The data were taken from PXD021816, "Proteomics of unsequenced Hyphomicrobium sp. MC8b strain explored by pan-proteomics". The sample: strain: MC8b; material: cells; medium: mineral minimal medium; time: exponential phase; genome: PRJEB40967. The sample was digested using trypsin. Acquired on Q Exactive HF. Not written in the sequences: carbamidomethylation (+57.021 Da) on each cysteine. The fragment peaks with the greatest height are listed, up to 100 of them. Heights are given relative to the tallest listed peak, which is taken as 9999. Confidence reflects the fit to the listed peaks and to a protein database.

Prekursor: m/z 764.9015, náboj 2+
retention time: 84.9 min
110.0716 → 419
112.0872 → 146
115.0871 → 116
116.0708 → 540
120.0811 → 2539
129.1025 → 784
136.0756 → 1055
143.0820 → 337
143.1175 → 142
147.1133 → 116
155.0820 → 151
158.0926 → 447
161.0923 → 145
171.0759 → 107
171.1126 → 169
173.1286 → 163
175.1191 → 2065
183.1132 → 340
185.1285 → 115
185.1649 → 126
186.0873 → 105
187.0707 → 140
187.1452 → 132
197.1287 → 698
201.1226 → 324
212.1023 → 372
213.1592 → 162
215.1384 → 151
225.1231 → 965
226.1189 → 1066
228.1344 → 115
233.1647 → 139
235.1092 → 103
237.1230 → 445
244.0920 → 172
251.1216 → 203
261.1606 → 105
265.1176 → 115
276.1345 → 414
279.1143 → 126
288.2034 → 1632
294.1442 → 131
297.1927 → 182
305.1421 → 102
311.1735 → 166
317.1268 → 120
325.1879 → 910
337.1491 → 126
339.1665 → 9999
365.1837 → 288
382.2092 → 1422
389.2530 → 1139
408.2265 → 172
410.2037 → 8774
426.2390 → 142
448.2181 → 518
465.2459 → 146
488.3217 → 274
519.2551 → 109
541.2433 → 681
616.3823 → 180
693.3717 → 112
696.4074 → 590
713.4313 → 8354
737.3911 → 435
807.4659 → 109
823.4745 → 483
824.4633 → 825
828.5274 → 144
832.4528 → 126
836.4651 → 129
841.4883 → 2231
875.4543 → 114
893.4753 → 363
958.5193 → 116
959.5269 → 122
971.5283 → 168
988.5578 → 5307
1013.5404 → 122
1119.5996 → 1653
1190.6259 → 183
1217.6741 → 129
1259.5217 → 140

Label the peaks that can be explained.
y1 175.1191, y2 288.2034, y3 389.2530, y4 488.3217, y5 616.3823, y6 713.4313, y7 841.4883, y8 988.5578, y9 1119.5996, y10 1190.6259, b2 225.1231, b3 339.1665, b4 410.2037, b5 541.2433, y1-NH3 158.0926, y6-NH3 696.4074, y7-H2O 823.4745, y7-NH3 824.4633, y8-NH3 971.5283, a2 197.1287, a3 311.1735, a4 382.2092, internal VT-CO 173.1286, internal VT-H2O 183.1132, internal NA 186.0873, internal TL-CO 187.1452, internal VT 201.1226, internal TL 215.1384, internal QP 226.1189, internal LN 228.1344, internal MF-CO 251.1216, internal FQ 276.1345, internal MF 279.1143, internal NAM 317.1268, internal PQV 325.1879, R-NH3 immonium 112.0872, F immonium 120.0811

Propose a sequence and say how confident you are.
1. (pyro)-QLNAMFQPQVTLR (near certain, 99%)

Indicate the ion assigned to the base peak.
The peak at m/z 339.1665 is assigned to b3, which represents the first 3 residues (QLN), charge 1+.